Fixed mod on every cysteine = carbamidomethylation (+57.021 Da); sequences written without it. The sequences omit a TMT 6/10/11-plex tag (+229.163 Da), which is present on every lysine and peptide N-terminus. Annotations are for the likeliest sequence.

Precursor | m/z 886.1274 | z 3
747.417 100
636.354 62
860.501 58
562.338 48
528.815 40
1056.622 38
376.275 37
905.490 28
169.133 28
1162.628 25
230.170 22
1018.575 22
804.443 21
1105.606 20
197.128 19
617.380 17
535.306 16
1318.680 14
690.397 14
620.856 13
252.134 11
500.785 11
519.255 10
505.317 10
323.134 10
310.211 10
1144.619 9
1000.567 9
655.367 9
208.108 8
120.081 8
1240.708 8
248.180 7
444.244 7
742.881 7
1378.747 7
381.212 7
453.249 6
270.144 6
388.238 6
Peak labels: y5+ 747.417 | b4+ 636.354 | y6+ 860.501 | y3+ 562.338 | y8++ 528.815 | y8+ 1056.622 | y1+ 376.275 | b7+ 905.490 | PV-CO internal 169.133 | b10+ 1162.628 | intact tag 230.170 | b8+ 1018.575 | b6+ 804.443 | b9+ 1105.606 | PV internal 197.128 | b3+ 535.306 | b12-H3PO4+ 1318.680 | y4+ 690.397 | y10++ 620.856 | TPA-H2O internal 252.134 | y2+ 505.317 | PVL internal 310.211 | b10-H2O+ 1144.619 | b8-H2O+ 1000.567 | y11-H3PO4++ 655.367 | immonium F 120.081 | y10+ 1240.708 | PSPV internal 381.212 | TPA internal 270.144 | b2+ 388.238
Interpretation: SAFTPATLSGSS(ph)PSPVLGQGEK - fairly high
Modified residues: phosphorylation on S12; Elemental formula: C108[13C]8H189N26[15N]2O40P; Precursor neutral mass: 2655.360 Da

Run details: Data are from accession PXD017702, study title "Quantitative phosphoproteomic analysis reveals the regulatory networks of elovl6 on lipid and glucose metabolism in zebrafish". Sample: Danio rerio. Cleaved with trypsin. Tandem mass spectra were obtained on Q Exactive Plus by means of HCD fragmentation.